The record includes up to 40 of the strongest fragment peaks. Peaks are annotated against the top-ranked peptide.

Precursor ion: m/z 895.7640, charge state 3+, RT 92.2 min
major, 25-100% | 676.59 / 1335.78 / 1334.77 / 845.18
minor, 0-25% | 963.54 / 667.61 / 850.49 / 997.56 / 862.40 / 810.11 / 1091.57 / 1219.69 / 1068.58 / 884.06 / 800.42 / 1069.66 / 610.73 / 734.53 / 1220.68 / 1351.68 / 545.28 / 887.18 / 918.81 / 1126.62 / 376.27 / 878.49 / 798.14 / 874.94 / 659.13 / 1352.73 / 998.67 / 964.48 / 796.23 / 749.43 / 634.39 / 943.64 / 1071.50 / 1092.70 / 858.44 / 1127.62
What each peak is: 376.27 = y1 +K(tmt), 634.39 = y3 +EE, 749.43 = y4 +D, 850.49 = y5 +T, 997.56 = y6 +M(ox), 1068.58 = y7 +A, 1351.68 = y9 +PW, 676.59 = y9++, 798.14 = y11++ +QD, 943.64 = y13++ +YQ, 545.28 = b3 +(tmt)-VES, 963.54 = b7, 1091.57 = b8 +Q, 1219.69 = b9 +Q, 610.73 = b9++, 1334.77 = b10 +D, 845.18 = b13++ +PWA, 918.81 = b14++ +M(ox), 800.42 = b6 or b12-H2O++, 964.48 = b7 M+1, 998.67 = y6 M+1, 1092.70 = b8 M+1, 1220.68 = b9 M+1, 1352.73 = y9 M+1
Assignment: (tmt)-VESPGTYQQDPWAM(ox)TDEEK(tmt)
Est. probability: 99%
PTMs: a TMT 6/10/11-plex tag on the N-terminus, oxidation on M14 and a TMT 6/10/11-plex tag on K19
Theoretical neutral mass: 2684.2682 Da
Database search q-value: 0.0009
From protein: AH receptor-interacting protein (AIP, O00170)
Residues: 157-175

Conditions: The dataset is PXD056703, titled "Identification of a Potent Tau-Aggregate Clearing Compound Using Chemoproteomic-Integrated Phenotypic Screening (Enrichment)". The biological material was derived from Homo sapiens. Cleaved with trypsin. Instrument and fragmentation method: Orbitrap Fusion Lumos, CID. MS2 resolution: low (0.5 m/z tolerance).